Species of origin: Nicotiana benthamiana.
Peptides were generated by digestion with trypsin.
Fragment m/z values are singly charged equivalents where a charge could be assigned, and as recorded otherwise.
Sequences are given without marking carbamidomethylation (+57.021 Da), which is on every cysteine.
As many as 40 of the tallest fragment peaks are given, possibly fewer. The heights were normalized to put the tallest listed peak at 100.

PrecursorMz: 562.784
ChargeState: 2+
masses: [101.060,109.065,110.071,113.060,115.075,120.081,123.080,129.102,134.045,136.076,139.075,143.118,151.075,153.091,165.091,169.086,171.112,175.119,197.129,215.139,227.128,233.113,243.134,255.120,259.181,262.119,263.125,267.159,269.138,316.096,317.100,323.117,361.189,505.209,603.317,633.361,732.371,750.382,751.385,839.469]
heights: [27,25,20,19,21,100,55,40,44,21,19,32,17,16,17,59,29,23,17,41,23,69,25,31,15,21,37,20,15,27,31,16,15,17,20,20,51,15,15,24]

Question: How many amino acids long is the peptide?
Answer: The peptide has 10 residues.

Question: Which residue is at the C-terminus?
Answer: Aspartate, D.

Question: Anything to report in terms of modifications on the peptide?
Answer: Modifications to report: none.

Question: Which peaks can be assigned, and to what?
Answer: 120.08 = Imm-F, 134.05 = y1, 215.14 = a2, 233.11 = y2, 243.13 = b2, 361.19 = internal-VFN, 603.32 = b5, 732.37 = b6-H2O, 750.38 = b6

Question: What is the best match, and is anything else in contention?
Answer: EIVFNFAAVD
Match probability: 99%
Lower-ranked matches: none

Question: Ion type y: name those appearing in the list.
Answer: y1 and y2.

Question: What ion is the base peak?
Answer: Peak m/z 120.081 -> Imm-F: the immonium ion of phenylalanine.

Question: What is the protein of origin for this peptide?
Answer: Ribulose bisphosphate carboxylase large chain (rbcL, Q3C1J4, Nicotiana sylvestris), residues 464 to 473.